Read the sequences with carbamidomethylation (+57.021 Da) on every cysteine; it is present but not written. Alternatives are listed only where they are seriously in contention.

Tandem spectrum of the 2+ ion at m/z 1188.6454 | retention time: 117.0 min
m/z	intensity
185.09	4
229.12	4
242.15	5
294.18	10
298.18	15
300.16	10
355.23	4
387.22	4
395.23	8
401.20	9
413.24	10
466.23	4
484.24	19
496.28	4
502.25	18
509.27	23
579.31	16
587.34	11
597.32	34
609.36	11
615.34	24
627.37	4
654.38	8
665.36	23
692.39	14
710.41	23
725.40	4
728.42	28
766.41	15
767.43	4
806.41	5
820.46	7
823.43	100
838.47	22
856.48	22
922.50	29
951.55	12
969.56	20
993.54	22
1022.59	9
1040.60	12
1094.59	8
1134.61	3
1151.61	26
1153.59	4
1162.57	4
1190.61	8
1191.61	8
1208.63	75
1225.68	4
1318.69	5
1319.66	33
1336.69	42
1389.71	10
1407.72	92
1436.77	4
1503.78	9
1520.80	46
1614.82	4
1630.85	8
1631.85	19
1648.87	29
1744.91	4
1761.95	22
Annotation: y2 +FK = 294.18 | y3 +T = 395.23 | y4 +N = 509.27 | y6 +GV = 665.36 | y7 +T = 766.41 | y8 +G = 823.43 | y9 +V = 922.50 | y10 +A = 993.54 | y11 +T = 1094.59 | y12 +G = 1151.61 | y13 +G = 1208.63 | y14 +Q = 1336.69 | y15 +A = 1407.72 | y16 +L = 1520.80 | y17 +Q = 1648.87 | y18 +L = 1761.95 | b4 = 387.22 | b5 +D = 502.25 | b6 +L = 615.34 | b7 +L = 728.42 | b8 +Q = 856.48 | b9 +L = 969.56 | b10 +A = 1040.60 | b12 +QG = 1225.68 | y8-17 = 806.41 | y13-18 = 1190.61 | y13-17 = 1191.61 | y14-18 = 1318.69 | y14-17 = 1319.66 | y15-18 = 1389.71 | y16-17 = 1503.78 | y17-18 = 1630.85 | y17-17 = 1631.85 | y18-17 = 1744.91 | b2-18 = 185.09 | b3-18 = 298.18 | b5-18 = 484.24 | b6-18 = 597.32 | b7-18 = 710.41 | b8-18 = 838.47 | b9-18 = 951.55 | b10-18 = 1022.59 | b15-18 = 1436.77 | a6 = 587.34 | int. DL = 229.12 | int. LQ = 242.15 | int. LAD = 300.16 | int. LLQ = 355.23 | int. TLAD = 401.20 | int. LADL = 413.24
Match: TTLADLLQLAQGGTAVGTGVNTFK
Estimated confidence: 0.99
Calculated mass: 2375.2696 Da; Precursor mass error: +2.8 ppm; Backbone bonds with an ion: 18 of 23; Source protein: Fumarate hydratase class II (fumC, A0ABX6ELF4); Stretches of unproven order: T1-A4, G19-V20, F23-K24

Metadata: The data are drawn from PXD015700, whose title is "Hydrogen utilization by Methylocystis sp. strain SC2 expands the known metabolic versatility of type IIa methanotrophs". Organism: Methylocystis hydrogenophila. The sample: strain: SC2; material: cells. Proteolysis: trypsin. Acquisition was done on Q Exactive.